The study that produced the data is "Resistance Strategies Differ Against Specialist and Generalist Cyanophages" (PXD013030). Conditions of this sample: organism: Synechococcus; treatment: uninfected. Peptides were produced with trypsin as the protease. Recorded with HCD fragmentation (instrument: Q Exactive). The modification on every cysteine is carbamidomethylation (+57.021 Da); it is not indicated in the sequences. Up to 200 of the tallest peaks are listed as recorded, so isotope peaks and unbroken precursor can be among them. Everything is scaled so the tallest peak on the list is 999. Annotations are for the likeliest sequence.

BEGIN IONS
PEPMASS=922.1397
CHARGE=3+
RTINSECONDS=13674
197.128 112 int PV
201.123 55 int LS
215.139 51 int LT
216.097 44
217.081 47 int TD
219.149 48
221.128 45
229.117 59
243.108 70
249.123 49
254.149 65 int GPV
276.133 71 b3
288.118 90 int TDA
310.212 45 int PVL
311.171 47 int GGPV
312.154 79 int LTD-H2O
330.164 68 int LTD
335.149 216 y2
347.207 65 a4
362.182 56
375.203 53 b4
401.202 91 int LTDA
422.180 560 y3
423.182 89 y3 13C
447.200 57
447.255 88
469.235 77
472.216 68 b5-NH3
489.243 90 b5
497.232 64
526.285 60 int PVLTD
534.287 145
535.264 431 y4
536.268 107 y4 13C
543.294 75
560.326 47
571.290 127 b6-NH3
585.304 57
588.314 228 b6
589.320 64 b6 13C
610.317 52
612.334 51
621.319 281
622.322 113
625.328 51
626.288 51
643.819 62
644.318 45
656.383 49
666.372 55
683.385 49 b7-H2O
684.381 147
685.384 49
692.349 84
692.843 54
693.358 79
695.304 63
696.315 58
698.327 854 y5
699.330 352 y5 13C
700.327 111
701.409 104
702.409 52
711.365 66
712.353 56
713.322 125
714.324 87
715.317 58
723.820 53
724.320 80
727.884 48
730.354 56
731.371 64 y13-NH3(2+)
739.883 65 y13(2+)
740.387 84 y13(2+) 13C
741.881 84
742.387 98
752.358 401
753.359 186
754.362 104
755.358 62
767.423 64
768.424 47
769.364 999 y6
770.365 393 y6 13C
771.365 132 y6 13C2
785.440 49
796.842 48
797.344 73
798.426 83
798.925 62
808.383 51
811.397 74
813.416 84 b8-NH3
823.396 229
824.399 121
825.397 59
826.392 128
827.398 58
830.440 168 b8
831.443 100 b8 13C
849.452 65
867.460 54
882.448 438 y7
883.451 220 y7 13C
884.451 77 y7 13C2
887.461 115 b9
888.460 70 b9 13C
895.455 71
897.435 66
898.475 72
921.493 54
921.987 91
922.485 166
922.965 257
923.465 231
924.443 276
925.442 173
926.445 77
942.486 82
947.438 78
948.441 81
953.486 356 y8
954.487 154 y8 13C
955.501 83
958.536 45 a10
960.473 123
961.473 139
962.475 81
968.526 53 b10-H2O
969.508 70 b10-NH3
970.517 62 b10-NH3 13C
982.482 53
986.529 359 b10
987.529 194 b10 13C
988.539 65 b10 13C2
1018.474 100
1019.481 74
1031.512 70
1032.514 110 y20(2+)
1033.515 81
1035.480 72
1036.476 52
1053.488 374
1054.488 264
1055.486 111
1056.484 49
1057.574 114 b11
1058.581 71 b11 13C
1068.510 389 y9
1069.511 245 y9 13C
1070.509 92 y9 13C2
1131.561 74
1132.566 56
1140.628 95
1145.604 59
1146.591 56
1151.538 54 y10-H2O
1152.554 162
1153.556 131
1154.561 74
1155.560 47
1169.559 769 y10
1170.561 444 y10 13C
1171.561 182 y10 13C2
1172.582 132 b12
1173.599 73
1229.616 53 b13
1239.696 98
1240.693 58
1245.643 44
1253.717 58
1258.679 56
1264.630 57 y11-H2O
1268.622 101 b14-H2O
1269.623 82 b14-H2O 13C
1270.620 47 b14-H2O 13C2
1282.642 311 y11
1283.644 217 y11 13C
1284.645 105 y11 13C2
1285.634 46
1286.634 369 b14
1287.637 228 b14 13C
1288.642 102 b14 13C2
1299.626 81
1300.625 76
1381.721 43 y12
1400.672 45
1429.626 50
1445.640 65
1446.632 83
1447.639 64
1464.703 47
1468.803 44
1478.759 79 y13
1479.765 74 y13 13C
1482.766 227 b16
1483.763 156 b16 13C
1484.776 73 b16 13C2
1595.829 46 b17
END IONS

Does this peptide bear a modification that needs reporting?
Modifications to report: none.

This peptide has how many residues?
Number of residues: 27.

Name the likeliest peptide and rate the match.
FAGVNVLEGVADGGPVLTDALAYLSCR
Probability correct: 0.99
Also possible: none

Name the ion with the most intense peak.
The peak at m/z 769.364 is the ion y6, which here means the last 6 residues (AYLSCR), charge 1+.